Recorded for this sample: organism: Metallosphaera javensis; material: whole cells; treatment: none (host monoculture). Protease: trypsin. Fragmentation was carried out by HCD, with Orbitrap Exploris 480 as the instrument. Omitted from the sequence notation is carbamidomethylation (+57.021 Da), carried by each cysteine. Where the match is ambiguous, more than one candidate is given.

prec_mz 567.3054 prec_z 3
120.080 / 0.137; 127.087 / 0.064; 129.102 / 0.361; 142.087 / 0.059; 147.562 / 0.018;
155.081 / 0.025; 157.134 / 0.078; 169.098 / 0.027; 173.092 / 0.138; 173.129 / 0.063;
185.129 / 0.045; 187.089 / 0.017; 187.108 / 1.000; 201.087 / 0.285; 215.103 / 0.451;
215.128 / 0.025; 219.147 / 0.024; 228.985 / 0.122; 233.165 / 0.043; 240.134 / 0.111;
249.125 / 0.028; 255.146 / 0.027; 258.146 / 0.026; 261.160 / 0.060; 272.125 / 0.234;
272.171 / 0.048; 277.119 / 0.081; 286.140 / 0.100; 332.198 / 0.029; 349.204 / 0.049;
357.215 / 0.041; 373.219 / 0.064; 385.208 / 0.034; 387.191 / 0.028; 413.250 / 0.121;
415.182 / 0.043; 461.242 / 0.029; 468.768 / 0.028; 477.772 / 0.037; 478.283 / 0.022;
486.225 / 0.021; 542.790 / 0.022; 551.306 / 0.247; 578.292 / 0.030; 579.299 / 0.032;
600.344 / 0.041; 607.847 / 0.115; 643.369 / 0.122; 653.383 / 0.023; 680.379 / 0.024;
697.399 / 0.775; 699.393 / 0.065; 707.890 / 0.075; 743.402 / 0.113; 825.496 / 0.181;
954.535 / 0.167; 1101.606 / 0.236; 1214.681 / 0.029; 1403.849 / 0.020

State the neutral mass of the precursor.
1698.894 Da, calculated as (m/z − 1.00728) × 3.

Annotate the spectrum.
272.17 = y2 +PR | 373.22 = y3 +T | 600.34 = y5 +NI | 697.40 = y6 +P | 349.20 = y6^2 | 825.50 = y7 +K | 413.25 = y7^2 | 954.54 = y8 +E | 477.77 = y8^2 | 1101.61 = y9 +F | 551.31 = y9^2 | 1214.68 = y10 +I | 607.85 = y10^2 | 643.37 = y11^2 +A | 707.89 = y12^2 +E | 743.40 = y13^2 +A | 215.10 = b2 +DV | 286.14 = b3 +A | 415.18 = b4 +E | 255.15 = y2-NH3 | 468.77 = y8-H2O^2 | 542.79 = y9-NH3^2 | 187.11 = a2 | 258.15 = a3 | 157.13 = int(AI-CO) | 173.09 = int(AE-CO) | 185.13 = int(AI) | 201.09 = int(AE) | 233.17 = int(IF-CO) | 249.13 = int(FE-CO) | 261.16 = int(IF) | 272.13 = int(AEA) | 277.12 = int(FE) | 332.20 = int(AIF) | 385.21 = int(AEAI) | 461.24 = int(EAIF) | 120.08 = F immonium

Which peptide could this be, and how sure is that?
* DVAEAIFEKPNITPR: 0.99

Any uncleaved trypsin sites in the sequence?
No, none.

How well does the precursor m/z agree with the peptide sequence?
Theory gives m/z 567.3053; the error is then +0.2 ppm.

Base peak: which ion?
It is a2 at m/z 187.108: the first 2 residues (DV), charge 1+, minus CO.

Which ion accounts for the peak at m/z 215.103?
m/z: 215.103 | Ion: b2 | Description: the first 2 residues (DV), charge 1+